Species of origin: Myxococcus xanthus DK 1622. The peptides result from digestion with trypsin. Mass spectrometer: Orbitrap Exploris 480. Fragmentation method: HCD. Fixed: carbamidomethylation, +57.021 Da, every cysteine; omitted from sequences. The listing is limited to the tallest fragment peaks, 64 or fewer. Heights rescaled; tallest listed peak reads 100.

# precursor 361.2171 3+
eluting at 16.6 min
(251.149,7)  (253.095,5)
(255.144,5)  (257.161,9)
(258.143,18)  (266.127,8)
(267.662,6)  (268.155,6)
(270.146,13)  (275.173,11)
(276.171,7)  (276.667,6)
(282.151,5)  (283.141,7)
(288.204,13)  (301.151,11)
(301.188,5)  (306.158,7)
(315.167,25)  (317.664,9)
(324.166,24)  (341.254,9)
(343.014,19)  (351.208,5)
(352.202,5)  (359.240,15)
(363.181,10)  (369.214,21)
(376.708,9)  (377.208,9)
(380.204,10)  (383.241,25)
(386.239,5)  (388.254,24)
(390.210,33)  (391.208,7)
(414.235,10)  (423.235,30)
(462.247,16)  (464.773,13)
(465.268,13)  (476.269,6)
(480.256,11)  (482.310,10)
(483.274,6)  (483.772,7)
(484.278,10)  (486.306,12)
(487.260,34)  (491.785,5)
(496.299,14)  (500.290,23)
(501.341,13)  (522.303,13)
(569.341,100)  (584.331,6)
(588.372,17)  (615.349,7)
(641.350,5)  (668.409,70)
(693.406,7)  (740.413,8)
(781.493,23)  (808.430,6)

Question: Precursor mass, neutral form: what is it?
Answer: Taking the proton mass 1.00728 off the m/z and then multiplying by 3 gives 1080.629 Da.

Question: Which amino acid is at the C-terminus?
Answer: Lysine, written K.

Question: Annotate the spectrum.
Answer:
y3	383.241
y4	482.310
y5	569.341
y6	668.409
y7	781.493
y9^2+	491.785
b3	301.151
b4	414.235
y5-H2O^2+	276.171
y9-NH3^2+	483.274
b3-H2O	283.141
a4	386.239
int. SVH-H2O	306.158
int. SNL	315.167
int. SVH	324.166
int. VSVH	423.235
y9-NH3^2+ isotope	483.772

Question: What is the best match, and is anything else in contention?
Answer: VSNLVSVHVK
Confidence in the match: very high, 99%

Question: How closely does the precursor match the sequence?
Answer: The calculated m/z comes out at 361.2170, for an error of +0.3 ppm.